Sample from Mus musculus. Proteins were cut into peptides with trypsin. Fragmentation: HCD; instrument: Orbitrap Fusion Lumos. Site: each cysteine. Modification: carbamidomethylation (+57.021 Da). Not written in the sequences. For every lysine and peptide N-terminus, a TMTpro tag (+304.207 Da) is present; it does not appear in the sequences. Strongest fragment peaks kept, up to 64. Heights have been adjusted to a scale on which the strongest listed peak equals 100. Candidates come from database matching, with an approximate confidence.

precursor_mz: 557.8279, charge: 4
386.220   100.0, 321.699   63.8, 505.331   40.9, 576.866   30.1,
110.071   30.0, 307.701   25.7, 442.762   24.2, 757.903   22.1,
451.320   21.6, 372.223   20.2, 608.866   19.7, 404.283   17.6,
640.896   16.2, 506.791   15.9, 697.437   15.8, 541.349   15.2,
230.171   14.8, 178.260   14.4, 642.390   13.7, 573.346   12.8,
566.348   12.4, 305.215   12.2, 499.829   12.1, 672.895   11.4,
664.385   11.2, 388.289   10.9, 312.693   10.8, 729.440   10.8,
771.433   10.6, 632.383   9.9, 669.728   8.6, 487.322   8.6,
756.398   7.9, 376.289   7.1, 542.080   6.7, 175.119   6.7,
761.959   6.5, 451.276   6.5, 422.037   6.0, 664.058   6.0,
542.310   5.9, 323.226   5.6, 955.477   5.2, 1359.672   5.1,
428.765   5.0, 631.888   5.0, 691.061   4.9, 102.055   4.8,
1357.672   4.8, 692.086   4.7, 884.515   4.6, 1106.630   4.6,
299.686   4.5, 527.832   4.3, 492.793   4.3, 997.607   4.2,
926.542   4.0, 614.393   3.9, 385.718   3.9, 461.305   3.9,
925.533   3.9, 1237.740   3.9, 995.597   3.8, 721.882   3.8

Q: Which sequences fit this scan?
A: VTHELQAM(ox)KDK
Match confidence: 0.99
Close rivals: none

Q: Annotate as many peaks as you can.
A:
102.055: immonium E
110.071: immonium H
305.215: tag ion
312.693: b3-18^2+
321.699: b3^2+
376.289: a1
386.220: b4^2+
404.283: b1
442.762: b5^2+
451.320: y1
487.322: b2-18
499.829: y3^2+
505.331: b2
506.791: b6^2+
541.349: y4-64^2+
542.310: b7^2+
566.348: y2
573.346: y4^2+
576.866: y5-64^2+
608.866: y5^2+
614.393: a3
640.896: y6-64^2+
642.390: b3
664.385: y6-17^2+
672.895: y6^2+
697.437: y7-64^2+
729.440: y7^2+
771.433: b4
884.515: b5

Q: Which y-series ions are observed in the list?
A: y1, y2, y3, y4, y5, y6 and y7.

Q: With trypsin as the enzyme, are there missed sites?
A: 1 missed: after K9.